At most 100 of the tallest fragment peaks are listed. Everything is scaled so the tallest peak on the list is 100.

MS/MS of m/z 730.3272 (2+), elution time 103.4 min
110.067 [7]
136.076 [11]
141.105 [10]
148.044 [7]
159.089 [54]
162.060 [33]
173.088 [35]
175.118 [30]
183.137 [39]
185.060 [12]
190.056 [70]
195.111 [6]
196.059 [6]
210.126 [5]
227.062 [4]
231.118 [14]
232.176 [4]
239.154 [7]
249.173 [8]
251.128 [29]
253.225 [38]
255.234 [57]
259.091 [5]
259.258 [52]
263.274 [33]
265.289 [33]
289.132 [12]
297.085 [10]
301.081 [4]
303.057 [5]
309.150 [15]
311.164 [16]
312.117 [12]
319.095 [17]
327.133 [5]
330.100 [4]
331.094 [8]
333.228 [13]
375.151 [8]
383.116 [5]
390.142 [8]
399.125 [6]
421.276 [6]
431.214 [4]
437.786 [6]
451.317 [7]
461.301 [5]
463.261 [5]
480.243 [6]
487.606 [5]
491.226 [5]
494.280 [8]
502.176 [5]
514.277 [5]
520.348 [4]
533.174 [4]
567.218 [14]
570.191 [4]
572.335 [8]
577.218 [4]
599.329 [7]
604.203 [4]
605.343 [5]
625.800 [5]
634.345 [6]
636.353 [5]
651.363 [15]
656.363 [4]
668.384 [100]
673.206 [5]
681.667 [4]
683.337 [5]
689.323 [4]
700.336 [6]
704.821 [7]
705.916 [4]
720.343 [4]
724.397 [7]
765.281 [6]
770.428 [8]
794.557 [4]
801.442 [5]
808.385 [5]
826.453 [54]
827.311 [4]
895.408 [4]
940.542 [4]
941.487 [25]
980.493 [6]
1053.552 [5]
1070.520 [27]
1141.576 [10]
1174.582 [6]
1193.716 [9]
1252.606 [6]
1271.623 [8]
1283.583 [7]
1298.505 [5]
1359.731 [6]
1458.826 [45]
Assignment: (ac)-M(ox)EAEDGTPPLWR - secure, 99%
Explained intensity: 34%; Precursor neutral mass: 1458.640 Da; Order not shown by the fragments: G6-T7, P8-W11
Ions assigned:
- 159.09: imm(W)
- 162.06: a_1
- 175.12: y_1
- 190.06: b_1
- 301.08: b_2-18
- 319.10: b_2
- 651.36: y_5-17
- 668.38: y_5
- 673.21: b_6-18
- 826.45: y_7
- 941.49: y_8
- 1070.52: y_9
- 1141.58: y_10
- 1252.61: y_11-18

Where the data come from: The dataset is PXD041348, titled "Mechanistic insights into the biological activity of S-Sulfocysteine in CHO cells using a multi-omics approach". Organism: Cricetulus griseus. The sample: run type: fraction series; strain: CHO-K1 GS; material: cells; extract: tryptic peptides, high pH reversed-phase fraction; fraction: fraction 1. Proteins were subjected to digestion with trypsin. Data acquired on timsTOF Pro.